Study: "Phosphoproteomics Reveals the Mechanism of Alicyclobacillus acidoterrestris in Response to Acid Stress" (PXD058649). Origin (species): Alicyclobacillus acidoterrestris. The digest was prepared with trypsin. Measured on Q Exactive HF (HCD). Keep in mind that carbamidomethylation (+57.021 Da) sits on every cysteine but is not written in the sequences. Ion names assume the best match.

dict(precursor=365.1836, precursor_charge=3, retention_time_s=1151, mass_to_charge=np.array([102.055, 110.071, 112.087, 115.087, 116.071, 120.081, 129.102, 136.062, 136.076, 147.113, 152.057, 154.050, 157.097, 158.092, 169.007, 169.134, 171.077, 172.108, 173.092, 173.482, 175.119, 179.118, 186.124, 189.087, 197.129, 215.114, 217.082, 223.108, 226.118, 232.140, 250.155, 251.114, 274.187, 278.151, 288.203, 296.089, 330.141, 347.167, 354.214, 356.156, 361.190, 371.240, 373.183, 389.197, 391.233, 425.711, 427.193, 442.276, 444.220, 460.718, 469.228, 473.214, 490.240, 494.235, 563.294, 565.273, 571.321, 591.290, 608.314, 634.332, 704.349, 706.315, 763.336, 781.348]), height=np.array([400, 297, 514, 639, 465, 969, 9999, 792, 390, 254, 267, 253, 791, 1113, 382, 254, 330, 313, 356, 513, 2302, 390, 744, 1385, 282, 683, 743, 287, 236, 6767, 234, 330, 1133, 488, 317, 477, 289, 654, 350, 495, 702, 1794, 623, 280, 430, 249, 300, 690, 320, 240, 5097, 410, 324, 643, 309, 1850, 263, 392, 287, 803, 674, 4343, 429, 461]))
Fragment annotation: y1 (175.119), y2 (232.140), y3 (347.167), y4 (494.235), y5 (565.273), y6^2 (361.190), y7^2 (425.711), y8^2 (469.228), b2 (157.097), y1-17 (158.092), y2-17 (215.114), y3-17 (330.141), y6-17 (704.349), y8-17^2 (460.718), b3-18 (226.118), a2 (129.102), int(SE-28) (189.087), int(SE) (217.082), int(SER) (373.183), int(SERA) (444.220), int(RAFD) (490.240), imm(E) (102.055), imm(R-17) (112.087), imm(F) (120.081)
Proposed sequence: GVSERAFDGR (confidence 99%)
Modified residues: none; Formula: C45H72N16O16; Calculated mass: 1092.5312 Da; Precursor mass error: -2.1 ppm; Matched intensity: 63%; Bonds covered: 8 of 9; Protein: Large ribosomal subunit protein uL5 (rplE, A0A9E7D1B5); Protein positions: 110-119; Measured neutral mass: 1092.529 Da; Order not shown by the fragments: G1-V2